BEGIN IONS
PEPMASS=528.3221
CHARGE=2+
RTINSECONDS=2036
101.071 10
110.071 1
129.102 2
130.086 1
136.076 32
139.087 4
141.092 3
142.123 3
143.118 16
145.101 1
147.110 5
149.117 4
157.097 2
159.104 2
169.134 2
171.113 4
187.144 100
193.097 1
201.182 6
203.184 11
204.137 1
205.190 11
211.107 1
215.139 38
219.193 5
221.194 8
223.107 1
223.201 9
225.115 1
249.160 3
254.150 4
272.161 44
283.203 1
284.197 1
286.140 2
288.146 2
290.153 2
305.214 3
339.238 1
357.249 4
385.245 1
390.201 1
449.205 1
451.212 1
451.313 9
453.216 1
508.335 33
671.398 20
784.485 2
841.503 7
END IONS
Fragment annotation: y1 +K(itraq8) at 451.313, y2 +G at 508.335, y3 +Y at 671.398, y4 +L at 784.485, y5 +G at 841.503, b2 +TL at 215.139, b3 +G at 272.161, b4 +L at 385.245, b3-H2O at 254.150, a2 at 187.144, a4 at 357.249, internal LG-CO at 143.118, internal LG at 171.113, internal LGL at 284.197, imm Y at 136.076, whole tag at 305.214
Top candidate: TLGLYGK(itraq8)
Match confidence: likely
Alternative assignments: TLGIYGK(itraq8) (long shot)
Observed mass: 1054.630 Da

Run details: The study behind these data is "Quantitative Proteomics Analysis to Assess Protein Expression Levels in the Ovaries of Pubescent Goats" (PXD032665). Material from Capra hircus was analysed. Experimental condition: strain: Anhui white goat; material: ovary; itraq mix: prepubertal and pubertal ovaries. The digestion used trypsin. Instrument of acquisition: Q Exactive HF.